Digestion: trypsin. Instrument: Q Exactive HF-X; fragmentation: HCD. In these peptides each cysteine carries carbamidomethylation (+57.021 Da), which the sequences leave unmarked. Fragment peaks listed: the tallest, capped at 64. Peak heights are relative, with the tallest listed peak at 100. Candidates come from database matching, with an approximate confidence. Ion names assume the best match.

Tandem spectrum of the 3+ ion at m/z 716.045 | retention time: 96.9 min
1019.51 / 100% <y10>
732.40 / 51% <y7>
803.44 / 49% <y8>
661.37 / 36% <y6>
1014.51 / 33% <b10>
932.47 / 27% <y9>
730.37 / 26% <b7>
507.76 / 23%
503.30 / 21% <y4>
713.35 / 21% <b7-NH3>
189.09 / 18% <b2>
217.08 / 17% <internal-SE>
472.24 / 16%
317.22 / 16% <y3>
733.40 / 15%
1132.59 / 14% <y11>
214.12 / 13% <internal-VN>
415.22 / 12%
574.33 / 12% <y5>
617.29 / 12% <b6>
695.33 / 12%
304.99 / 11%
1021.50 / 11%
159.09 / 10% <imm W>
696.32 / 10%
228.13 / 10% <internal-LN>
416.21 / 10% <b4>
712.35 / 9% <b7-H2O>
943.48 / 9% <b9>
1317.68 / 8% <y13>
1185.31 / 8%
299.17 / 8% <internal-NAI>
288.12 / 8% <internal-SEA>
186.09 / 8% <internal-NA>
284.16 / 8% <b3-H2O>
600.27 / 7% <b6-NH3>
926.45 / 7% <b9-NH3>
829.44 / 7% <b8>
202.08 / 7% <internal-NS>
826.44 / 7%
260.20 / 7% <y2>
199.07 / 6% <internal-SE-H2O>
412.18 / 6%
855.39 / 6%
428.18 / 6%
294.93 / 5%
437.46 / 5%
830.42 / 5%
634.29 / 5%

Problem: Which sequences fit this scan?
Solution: TSLNSNIVNAISEAASAWGIK, probability 99%

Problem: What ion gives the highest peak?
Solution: It is y10 at m/z 1019.51: the last 10 residues (SEAASAWGIK), charge 1+.